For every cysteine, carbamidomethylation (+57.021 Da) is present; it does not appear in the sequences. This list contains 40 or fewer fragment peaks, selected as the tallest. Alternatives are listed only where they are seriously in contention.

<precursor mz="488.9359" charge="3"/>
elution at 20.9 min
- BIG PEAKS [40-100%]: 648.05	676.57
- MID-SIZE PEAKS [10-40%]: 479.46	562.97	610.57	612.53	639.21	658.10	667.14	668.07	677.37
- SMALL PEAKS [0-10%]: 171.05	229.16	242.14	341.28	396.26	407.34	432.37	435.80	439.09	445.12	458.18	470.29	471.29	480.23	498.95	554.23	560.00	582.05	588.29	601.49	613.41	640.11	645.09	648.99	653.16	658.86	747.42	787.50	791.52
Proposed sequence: LGAVQNRLEHTIN
Match confidence: very high, 99%
Modifications: none
Monoisotopic mass: 1463.7845 Da
Explained intensity: 72%
Cleavage: one end was not made by the enzyme
Residues whose order the peaks leave open: N6-H10
Peak identities:
171.05,b2
229.16,y2-NH3
242.14,b3
341.28,b4
498.95,y8 2+
560.00,b10 2+
562.97,y9 2+
601.49,b11-H2O 2+
610.57,b11 2+
612.53,y10 2+
639.21,y11-H2O 2+ or y11-NH3 2+
648.05,y11 2+
658.10,b12-H2O 2+
667.14,b12 2+
676.57,y12 2+

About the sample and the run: Species: Bacillus subtilis subsp. subtilis str. 168. Recorded for this sample: strain: 168 trp+; material: cells (intracellular proteins); extract: Lys-C digest; method: LTQ Orbitrap Elite, CID. Ion dissociation was performed by CID. Fragment m/z values are accurate only to about 0.5.